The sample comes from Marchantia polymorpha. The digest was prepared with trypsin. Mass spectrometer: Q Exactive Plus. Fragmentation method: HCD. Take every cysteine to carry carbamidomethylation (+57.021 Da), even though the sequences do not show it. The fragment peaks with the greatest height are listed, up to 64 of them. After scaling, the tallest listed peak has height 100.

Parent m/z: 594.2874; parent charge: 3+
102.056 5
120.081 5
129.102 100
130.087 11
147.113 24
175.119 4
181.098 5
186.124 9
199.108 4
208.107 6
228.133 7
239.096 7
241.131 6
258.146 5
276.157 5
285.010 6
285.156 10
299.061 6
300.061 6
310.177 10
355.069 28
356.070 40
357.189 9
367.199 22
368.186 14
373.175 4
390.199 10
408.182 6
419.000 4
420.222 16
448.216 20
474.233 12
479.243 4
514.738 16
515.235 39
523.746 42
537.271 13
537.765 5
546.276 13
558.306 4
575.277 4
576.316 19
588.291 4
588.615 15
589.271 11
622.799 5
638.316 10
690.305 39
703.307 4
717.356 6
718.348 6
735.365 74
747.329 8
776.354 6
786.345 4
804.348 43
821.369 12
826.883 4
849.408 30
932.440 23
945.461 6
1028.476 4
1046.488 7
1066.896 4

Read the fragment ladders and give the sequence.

The precursor at m/z 594.2874, charge 3+, has a neutral mass of 1779.840 Da.

y series from the C-terminal end, starting value H2O + H+ (19.018):
y1 147.113: +128.095 = K
y2 276.157: +129.044 = E
y3 390.199: +114.042 = N
y4 537.271: +147.072 = F
y5 638.316: +101.045 = T
y6 735.365: +97.049 = P
y7 849.408: +114.043 = N
MH+ exceeds the last y ion by 931.44, corresponding to a gap, not read here

In the b series, reading runs from the N-terminus and begins at a proton (1.007):
b ion 474.233: +473.226 = a gap, not read here
b ion 575.277: +101.044 = T
b ion 690.305: +115.028 = D
b ion 747.329: +57.024 = G
b ion 804.348: +57.019 = G
b ion 932.440: +128.092 = K
b ion 1046.488: +114.048 = N

Result: {473.226}TDGGKNPTFNEK, incomplete where a mass is shown.

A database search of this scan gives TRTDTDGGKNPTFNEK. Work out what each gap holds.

TRTD weighs 473.223, for the gap of 473.226.
Peptide mass: 1779.839 Da (calculated).

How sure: near certain
Fragment annotation:
mz,ion
147.113,y(1) +K
276.157,y(2) +E
390.199,y(3) +N
537.271,y(4) +F
638.316,y(5) +T
735.365,y(6) +P
368.186,y(6)^2
849.408,y(7) +N
546.276,y(10)^2 +GGK
474.233,b(4)
575.277,b(5) +T
690.305,b(6) +D
747.329,b(7) +G
804.348,b(8) +G
932.440,b(9) +K
1046.488,b(10) +N
523.746,b(10)^2
622.799,b(12)^2 +PT
129.102,y(1)-H2O
130.087,y(1)-NH3
258.146,y(2)-H2O
373.175,y(3)-NH3
717.356,y(6)-H2O
718.348,y(6)-NH3
537.765,y(10)-NH3^2
703.307,y(13)-NH3^2
241.131,b(2)-NH3
786.345,b(8)-H2O
1028.476,b(10)-H2O
514.738,b(10)-H2O^2
515.235,b(10)-NH3^2
776.354,a(8)
588.291,prec-H2O^3
588.615,prec-NH3^3
181.098,int(PT-H2O)
186.124,int(GK)
199.108,int(PT)
357.189,int(GGKN)
102.056,E immonium
120.081,F immonium